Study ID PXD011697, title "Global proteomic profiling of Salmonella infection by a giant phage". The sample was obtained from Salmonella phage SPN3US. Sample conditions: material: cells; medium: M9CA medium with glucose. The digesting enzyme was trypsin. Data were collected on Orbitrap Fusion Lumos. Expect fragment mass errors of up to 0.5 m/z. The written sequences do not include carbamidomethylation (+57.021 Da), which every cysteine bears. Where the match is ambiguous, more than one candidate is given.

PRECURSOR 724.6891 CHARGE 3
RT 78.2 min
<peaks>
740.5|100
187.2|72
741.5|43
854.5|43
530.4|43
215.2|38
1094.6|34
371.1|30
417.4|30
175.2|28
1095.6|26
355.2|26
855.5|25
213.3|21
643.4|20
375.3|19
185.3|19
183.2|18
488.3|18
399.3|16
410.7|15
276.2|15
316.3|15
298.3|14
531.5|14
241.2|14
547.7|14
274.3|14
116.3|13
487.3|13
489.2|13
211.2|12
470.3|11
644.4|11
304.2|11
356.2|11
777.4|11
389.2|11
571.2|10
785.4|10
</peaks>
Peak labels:
y1 175.2
y2 304.2
y4 530.4
y5 643.4
y6 740.5
y6++ 371.1
y7 854.5
y9 1094.6
y9++ 547.7
b2 215.2
b3 316.3
b3-H2O 298.3
b6-H2O 571.2
b8-H2O 785.4
a2 187.2
a4 389.2
b4-H2O or y3-H2O 399.3
y3 or b4 417.4
y4 iso1 531.5
y6 iso1 741.5
y7 iso1 855.5
y9 iso1 1095.6
Putative peptide: DVTTGDTLCDPE(me)NPIILER
Probability correct: 85%
Not ruled out: nothing close
Precursor mass error: +1.8 ppm
Explained intensity: 70%
Measured neutral mass: 2171.045 Da
Order not fixed by the main ion series: D1-V2, T4-D10, P11-E12